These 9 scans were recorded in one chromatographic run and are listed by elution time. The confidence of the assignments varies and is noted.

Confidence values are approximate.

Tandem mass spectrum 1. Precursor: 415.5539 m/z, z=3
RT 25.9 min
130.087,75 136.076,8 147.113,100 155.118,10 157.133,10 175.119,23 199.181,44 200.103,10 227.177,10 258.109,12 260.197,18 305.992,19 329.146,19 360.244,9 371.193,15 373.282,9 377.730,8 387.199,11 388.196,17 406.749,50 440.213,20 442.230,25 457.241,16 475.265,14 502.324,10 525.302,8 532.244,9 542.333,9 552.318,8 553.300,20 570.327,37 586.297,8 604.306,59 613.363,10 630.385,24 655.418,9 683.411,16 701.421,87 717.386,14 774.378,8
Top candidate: unassigned

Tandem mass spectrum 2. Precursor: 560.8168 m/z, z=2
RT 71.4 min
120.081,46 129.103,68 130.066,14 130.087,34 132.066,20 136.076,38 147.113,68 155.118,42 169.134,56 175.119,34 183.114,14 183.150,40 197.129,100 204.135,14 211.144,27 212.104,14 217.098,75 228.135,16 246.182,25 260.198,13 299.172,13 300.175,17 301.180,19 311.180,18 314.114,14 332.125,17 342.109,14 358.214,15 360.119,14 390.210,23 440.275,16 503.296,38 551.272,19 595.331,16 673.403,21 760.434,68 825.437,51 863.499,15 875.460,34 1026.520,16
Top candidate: [Delta:H(2)C(2)]-LGVTESYVVK [40%]
Matched peaks:
129.103  y1-H2O
130.087  y1-NH3
136.076  Y immonium
147.113  y1
169.134  a2
197.129  b2
246.182  y2
825.437  y7
875.460  b8

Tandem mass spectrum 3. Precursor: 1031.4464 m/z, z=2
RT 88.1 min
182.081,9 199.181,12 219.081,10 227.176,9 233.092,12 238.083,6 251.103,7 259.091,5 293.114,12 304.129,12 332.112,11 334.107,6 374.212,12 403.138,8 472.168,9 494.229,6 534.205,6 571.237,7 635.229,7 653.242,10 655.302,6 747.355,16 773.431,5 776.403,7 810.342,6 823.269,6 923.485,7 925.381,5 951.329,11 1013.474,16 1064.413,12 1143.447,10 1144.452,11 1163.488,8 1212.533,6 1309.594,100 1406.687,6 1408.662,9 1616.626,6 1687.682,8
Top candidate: LIM[Oxidation]ADEDLSMDNAMDTMK picked at isotope +2 [85%]
Matched peaks:
199.181  a2
227.176  b2
374.212  b3
494.229  y4
810.342  y7
925.381  y8
1143.447  y10
1144.452  y10 M+1

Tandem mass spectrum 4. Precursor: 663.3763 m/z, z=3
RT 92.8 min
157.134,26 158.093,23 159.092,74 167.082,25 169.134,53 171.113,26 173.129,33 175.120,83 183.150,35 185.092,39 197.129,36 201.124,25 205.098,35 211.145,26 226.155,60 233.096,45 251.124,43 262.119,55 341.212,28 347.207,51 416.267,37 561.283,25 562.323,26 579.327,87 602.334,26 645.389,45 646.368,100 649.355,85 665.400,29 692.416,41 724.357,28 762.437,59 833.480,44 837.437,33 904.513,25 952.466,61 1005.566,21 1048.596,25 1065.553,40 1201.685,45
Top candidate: FGGIWPKPVTAALSSQTVK picked at isotope +1 [99%]
Matched peaks:
159.092  W immonium
205.098  b2
262.119  b3
561.283  b5
562.323  y5
649.355  y6
665.400  y13 2+
762.437  y7
833.480  y8
904.513  y9
1005.566  y10
1201.685  y12

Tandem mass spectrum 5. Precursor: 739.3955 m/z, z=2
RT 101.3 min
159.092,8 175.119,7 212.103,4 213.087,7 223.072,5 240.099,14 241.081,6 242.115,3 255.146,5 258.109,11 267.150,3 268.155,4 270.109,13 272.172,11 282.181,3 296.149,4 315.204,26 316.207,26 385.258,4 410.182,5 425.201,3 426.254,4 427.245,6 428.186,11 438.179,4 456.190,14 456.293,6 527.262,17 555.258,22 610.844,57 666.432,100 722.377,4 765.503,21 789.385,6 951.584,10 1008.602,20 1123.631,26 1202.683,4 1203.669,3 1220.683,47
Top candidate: EQPN[Deamidated]GWVPIALPR [99%]
Matched peaks:
159.092  W immonium
175.119  y1
213.087  int(PN[Deamidated])
240.099  b2-H2O
241.081  b2-NH3
255.146  y2-NH3
258.109  b2
270.109  int(PN[Deamidated]G)
272.172  y2
282.181  int(PIA)
385.258  y3
456.190  int(PN[Deamidated]GW)
456.293  y4
555.258  int(PN[Deamidated]GWV)
610.844  y11 2+
666.432  y6
765.503  y7
951.584  y8
1008.602  y9
1123.631  y10
1220.683  y11

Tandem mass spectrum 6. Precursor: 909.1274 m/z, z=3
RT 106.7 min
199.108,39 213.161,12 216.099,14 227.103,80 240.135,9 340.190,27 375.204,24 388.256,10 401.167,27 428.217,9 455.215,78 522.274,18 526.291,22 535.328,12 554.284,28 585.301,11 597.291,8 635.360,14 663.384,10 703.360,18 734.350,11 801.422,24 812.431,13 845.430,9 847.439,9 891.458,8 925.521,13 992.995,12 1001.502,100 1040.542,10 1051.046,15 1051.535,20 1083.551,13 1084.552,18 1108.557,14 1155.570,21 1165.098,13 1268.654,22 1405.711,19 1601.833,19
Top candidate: GIPELDVPSTDPVHLDDINID[Dehydrated]GNGLK [35%]
Matched peaks:
340.190  int(IPE)
401.167  int(PSTD)
455.215  int(PELD)
554.284  int(PELDV)
585.301  y6
597.291  int(PSTDPV)
703.360  y13 2+
801.422  y15 2+
812.431  y8
925.521  y9
992.995  y19-NH3 2+
1001.502  y19 2+
1040.542  y10
1051.046  y20 2+
1108.557  y21 2+
1155.570  y11
1165.098  y22 2+
1268.654  y12
1405.711  y13
1601.833  y15

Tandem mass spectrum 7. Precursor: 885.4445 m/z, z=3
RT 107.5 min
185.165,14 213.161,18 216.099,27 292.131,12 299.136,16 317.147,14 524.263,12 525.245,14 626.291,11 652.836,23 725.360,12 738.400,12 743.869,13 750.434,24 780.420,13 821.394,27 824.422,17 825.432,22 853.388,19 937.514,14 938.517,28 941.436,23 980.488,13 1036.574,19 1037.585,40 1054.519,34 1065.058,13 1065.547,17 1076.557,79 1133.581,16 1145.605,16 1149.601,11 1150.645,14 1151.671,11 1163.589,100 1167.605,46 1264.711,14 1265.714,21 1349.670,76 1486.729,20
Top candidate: TNTAHTVSEILHWSPNDIIWYR picked at isotope +1 [99%]
Matched peaks:
216.099  b2
299.136  b3-H2O
317.147  b3
524.263  y3
525.245  b5
626.291  b6
652.836  b12 2+
725.360  b7
743.869  y11 2+
750.434  y5
941.436  b9
1054.519  b10
1065.058  y17 2+
1065.547  b19 2+
1076.557  y8
1133.581  y18 2+
1149.601  b11-H2O
1163.589  y9
1167.605  b11
1349.670  y10
1486.729  y11

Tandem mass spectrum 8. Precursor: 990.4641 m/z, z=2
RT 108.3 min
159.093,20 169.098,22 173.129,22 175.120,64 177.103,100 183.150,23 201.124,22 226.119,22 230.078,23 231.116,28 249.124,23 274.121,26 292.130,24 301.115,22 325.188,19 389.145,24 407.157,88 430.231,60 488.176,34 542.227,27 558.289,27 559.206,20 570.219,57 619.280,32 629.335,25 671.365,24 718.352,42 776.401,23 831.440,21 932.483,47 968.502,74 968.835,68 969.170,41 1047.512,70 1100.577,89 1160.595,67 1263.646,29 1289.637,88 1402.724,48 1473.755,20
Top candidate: [Carbamidomethyl]-FSDYFYPQVFAGAPADK [75%]
Matched peaks:
177.103  a1
226.119  int(GAP)
274.121  b2-H2O
292.130  b2
325.188  int(PQV)
389.145  b3-H2O
407.157  b3
430.231  y4
542.227  a4
558.289  y6
570.219  b4
776.401  y8
1100.577  y11
1263.646  y12

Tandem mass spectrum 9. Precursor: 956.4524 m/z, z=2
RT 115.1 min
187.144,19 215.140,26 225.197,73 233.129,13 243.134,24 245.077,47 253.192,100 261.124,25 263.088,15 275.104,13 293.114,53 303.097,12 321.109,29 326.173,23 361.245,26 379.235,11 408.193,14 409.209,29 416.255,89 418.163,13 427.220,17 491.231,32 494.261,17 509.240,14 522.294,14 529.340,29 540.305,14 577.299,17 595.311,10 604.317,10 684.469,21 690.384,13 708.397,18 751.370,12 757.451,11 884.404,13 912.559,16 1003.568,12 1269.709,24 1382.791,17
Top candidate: [Acetyl]-DYPAPLDTLPYFTLED [40%]
Matched peaks:
245.077  y2-H2O
263.088  y2
293.114  a2
303.097  b2-H2O
321.109  b2
418.163  b3
884.404  y7

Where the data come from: The sample under study is from Bombyx mori. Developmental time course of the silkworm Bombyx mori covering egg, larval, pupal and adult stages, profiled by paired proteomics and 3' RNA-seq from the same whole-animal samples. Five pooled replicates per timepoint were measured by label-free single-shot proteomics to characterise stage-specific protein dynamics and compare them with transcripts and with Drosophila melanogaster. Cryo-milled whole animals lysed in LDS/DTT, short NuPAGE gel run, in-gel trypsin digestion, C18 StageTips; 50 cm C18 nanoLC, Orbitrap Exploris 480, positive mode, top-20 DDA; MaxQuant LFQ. Sample conditions: material: whole animal; time: pupa, day 3 post-pupation; stage: pupa. For digestion, trypsin was used. Recorded with HCD fragmentation (instrument: Orbitrap Exploris 480).